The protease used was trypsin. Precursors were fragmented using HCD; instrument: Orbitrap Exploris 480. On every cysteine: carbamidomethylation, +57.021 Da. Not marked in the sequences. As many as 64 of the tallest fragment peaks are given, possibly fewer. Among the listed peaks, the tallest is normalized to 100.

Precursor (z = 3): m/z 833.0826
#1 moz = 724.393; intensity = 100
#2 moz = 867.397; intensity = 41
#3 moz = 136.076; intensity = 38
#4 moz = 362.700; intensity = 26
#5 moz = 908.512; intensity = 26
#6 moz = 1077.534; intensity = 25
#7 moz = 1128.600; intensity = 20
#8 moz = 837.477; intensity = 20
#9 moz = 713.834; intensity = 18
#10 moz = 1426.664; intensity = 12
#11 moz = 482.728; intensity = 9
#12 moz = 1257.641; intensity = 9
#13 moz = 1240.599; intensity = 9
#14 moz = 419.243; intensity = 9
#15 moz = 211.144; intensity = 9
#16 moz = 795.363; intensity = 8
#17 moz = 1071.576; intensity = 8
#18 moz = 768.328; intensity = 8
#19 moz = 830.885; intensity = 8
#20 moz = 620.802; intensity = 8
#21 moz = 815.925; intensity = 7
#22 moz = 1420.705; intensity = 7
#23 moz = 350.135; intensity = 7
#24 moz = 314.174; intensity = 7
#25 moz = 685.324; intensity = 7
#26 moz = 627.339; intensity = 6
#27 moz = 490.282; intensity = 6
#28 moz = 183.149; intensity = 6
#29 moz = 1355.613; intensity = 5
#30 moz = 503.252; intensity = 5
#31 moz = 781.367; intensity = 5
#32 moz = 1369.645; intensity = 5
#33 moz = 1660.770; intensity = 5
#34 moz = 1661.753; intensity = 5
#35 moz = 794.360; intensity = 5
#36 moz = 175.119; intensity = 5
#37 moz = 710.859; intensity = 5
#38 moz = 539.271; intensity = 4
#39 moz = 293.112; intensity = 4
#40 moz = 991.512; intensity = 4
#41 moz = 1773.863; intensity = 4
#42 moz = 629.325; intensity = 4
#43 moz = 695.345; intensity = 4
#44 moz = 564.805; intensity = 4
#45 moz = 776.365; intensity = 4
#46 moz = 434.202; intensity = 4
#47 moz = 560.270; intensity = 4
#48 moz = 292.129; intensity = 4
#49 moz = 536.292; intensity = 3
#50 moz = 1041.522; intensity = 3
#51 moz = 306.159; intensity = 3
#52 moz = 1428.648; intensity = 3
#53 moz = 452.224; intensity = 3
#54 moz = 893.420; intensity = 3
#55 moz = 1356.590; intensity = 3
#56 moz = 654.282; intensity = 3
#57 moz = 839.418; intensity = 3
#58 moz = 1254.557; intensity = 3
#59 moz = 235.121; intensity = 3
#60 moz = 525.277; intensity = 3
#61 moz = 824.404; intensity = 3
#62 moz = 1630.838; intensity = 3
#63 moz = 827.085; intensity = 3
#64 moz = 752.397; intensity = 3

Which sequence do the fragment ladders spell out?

From precursor m/z 833.0826 and charge 3+, the neutral mass comes to 2496.226 Da.

y ions, from the C-terminus, starting at water plus a proton (19.018):
y1 175.119: +156.101 = R
y2 306.159: +131.040 = M
y3 419.243: +113.084 = L/I
y4 490.282: +71.039 = A
y5 627.339: +137.057 = H
y6 724.393: +97.054 = P
y7 837.477: +113.084 = L/I
y8 908.512: +71.035 = A
y9 1071.576: +163.064 = Y
y10 1128.600: +57.024 = G
y11 1257.641: +129.041 = E
y12 1420.705: +163.064 = Y
y14 1630.838: +210.133 = a gap that could be L/I + P
MH+ exceeds the last y ion by 866.40, corresponding to a gap of unknown composition

b ions: N-terminus first, starting mass one proton (1.007):
b 654.282: +653.275 = a gap of unknown composition
b 768.328: +114.046 = N
b 867.397: +99.069 = V
b 1077.534: +210.137 = a gap that could be L/I + P
b 1240.599: +163.065 = Y
b 1369.645: +129.046 = E
b 1426.664: +57.019 = G
b 1660.770: +234.106 = a gap that could be A + Y, or F + S, or H + P

What the steps support is (653.275 Da)NV(210.137 Da)YEGYALPHALMR; they leave the rest open. I and L are not distinguished.

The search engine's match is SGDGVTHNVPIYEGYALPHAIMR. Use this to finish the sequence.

653.275 Da is SGDGVTH, whose residues add up to 653.277.
210.137 Da is PI, whose residues add up to 210.137.
Peptide mass: 2496.222 Da (calculated).

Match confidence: 99%
Ions assigned: [(136.08, "Imm-Y"), (175.12, "y1"), (183.15, "int(PI-CO)"), (211.14, "int(PI)"), (235.12, "int(PH)"), (292.13, "int(GYA)"), (293.11, "int(YE)"), (306.16, "y2"), (314.17, "y5(2+)"), (350.14, "int(YEG)"), (362.70, "y6(2+)"), (419.24, "y3"), (434.20, "b9(2+)"), (452.22, "int(VTHN)"), (482.73, "b10(2+)"), (490.28, "y4"), (503.25, "int(PIYE)"), (536.29, "y9(2+)"), (539.27, "b11(2+)"), (560.27, "int(PIYEG)"), (564.81, "y10(2+)"), (620.80, "b12(2+)"), (627.34, "y5"), (629.33, "y11(2+)"), (654.28, "b7"), (685.32, "b13(2+)"), (710.86, "y12(2+)"), (713.83, "b14(2+)"), (724.39, "y6"), (768.33, "b8"), (795.36, "b15(2+)"), (815.93, "y14(2+)"), (827.09, "precursor-H2O(3+)"), (830.89, "b16(2+)"), (837.48, "y7"), (867.40, "b9"), (908.51, "y8"), (1071.58, "y9"), (1077.53, "b11"), (1128.60, "y10"), (1240.60, "b12"), (1257.64, "y11"), (1369.65, "b13"), (1420.71, "y12"), (1426.66, "b14"), (1630.84, "y14"), (1660.77, "b16")]